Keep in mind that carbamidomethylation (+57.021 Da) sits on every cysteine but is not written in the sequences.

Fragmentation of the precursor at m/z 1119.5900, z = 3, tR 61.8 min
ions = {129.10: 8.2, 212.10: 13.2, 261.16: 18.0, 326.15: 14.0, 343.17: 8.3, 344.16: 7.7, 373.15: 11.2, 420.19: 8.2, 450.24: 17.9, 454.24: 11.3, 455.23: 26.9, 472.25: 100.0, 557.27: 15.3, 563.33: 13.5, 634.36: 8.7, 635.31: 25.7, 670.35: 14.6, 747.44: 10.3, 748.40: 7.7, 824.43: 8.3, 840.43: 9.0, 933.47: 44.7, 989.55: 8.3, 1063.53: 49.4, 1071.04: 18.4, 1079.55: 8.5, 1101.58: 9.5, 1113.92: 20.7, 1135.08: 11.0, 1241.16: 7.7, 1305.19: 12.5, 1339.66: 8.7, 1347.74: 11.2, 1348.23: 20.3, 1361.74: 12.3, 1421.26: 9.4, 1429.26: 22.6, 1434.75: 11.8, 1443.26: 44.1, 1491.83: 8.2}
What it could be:
1) RGEAHLAVNDFELARADFQKVLQLYPNNK [0.90]
Mods: none
Formula: C150H234N44O44
Theoretical neutral mass: 3355.7426 Da
Protein: Peptidyl-prolyl cis-trans isomerase FKBP4 (FKBP4, Q02790)
Precursor neutral mass: 3355.748 Da
Stretches of unproven order: R1-E3, A4-D10, F11-E12, L13-R15, A16-D17, F18-Q19, P26-N27, N28-K29
Interpreted peaks: [(261.16, "y2"), (472.25, "y4"), (635.31, "y5"), (748.40, "y6"), (989.55, "y8"), (1491.83, "y12"), (343.17, "b3"), (1063.53, "b10"), (1339.66, "b12"), (840.43, "b15 2+"), (933.47, "b17 2+"), (1071.04, "b19 2+"), (1135.08, "b20 2+"), (1241.16, "b22 2+"), (1305.19, "b23 2+"), (1361.74, "b24 2+"), (1443.26, "b25 2+"), (129.10, "y1-H2O"), (454.24, "y4-H2O"), (455.23, "y4-NH3"), (326.15, "b3-NH3"), (1434.75, "b25-NH3 2+"), (1113.92, "p-NH3 3+"), (212.10, "PN internal")]

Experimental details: The biological source of the sample is Homo sapiens. The sample was digested using trypsin. Fragmentation used: HCD.